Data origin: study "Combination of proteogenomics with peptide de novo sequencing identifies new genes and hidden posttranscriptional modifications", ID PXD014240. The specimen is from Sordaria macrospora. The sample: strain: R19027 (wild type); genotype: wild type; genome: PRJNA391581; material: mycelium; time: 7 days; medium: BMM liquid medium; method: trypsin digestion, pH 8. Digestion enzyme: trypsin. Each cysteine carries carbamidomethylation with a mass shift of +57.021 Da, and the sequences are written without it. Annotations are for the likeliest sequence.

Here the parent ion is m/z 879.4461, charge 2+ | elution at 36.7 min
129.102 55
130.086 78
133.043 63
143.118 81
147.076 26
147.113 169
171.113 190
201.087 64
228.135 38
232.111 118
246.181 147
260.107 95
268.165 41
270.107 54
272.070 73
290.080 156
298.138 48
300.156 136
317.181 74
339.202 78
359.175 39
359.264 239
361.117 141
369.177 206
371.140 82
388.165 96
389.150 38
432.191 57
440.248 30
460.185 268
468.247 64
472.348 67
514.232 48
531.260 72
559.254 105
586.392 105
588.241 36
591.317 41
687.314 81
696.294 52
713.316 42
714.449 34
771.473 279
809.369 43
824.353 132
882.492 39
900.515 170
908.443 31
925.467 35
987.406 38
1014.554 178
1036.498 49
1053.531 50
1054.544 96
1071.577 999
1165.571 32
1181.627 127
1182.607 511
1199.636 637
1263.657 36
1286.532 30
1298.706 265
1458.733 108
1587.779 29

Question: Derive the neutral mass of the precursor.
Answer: The expression (m/z − 1.00728) × 2 evaluates to 1756.878 Da.

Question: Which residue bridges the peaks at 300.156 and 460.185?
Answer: The match is cysteine (C) with carbamidomethylation: gap 160.029, residue mass 160.031.

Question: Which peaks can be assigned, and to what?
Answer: y1 +K = 147.113, y2 +V = 246.181, y3 +L = 359.264, y4 +I = 472.348, y5 +N = 586.392, y6 +Q = 714.449, y7 +G = 771.473, y8 +E = 900.515, y9 +N = 1014.554, y10 +G = 1071.577, y11 +Q = 1199.636, y12 +V = 1298.706, y13 +C = 1458.733, y14 +E = 1587.779, b2 +VA = 171.113, b3 +E = 300.156, b4 +C = 460.185, b5 +V = 559.254, b6 +Q = 687.314, b12 = 1286.532, y1-18 = 129.102, y1-17 = 130.086, y10-17 = 1054.544, y11-18 = 1181.627, y11-17 = 1182.607, y11-18(2+) = 591.317, a2 = 143.118, a4 = 432.191, a5 = 531.260, internal AE = 201.087, internal VQ = 228.135, internal CV-28 = 232.111, internal CV = 260.107, internal EC-18 = 272.070, internal EC = 290.080, internal AEC = 361.117, internal ECV-18 = 371.140, internal CVQ = 388.165, internal ECV = 389.150, C(cam) immonium = 133.043

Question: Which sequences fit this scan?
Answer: VAECVQGNEGQNILVK - 99%

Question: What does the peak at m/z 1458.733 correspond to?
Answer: It is y13 at m/z 1458.733: the last 13 residues (CVQGNEGQNILVK), charge 1+.

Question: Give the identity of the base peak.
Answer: At m/z 1071.577 the ion is y10, which denotes the last 10 residues (GNEGQNILVK), charge 1+.

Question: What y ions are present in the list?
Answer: y1, y2, y3, y4, y5, y6, y7, y8, y9, y10, y11, y12, y13 and y14.

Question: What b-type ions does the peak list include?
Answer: b2, b3, b4, b5, b6 and b12.